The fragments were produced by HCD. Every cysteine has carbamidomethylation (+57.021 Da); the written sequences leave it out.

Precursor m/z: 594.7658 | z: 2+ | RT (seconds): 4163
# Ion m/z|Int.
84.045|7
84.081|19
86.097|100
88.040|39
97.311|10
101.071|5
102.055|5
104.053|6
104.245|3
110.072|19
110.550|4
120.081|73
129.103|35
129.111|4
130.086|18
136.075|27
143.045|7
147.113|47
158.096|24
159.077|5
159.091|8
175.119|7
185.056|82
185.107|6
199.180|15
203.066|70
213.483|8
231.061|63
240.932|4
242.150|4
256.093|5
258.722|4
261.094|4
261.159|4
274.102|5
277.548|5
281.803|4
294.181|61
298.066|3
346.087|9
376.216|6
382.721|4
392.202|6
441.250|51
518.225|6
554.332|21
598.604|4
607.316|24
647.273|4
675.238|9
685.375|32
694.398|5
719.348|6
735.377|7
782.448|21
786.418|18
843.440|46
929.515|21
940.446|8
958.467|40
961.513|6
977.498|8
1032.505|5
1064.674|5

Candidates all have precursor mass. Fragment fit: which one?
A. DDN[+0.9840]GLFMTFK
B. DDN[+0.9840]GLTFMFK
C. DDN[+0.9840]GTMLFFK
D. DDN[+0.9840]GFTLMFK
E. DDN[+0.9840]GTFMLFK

C (DDN[+0.9840]GTMLFFK).

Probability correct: 0.99
Assigned peaks:
  84.081 immonium K-NH3
  86.097 immonium L/I
  88.040 a1
  104.053 immonium M
  120.081 immonium F
  129.103 y1-H2O
  130.086 y1-NH3
  147.113 y1
  159.077 int. GT
  203.066 a2
  231.061 b2
  256.093 int. N[+0.9840]GT-H2O
  261.159 int. LF
  274.102 int. N[+0.9840]GT
  294.181 y2
  346.087 b3
  392.202 int. MLF
  441.250 y3
  554.332 y4
  685.375 y5
  786.418 y6
  843.440 y7
  958.467 y8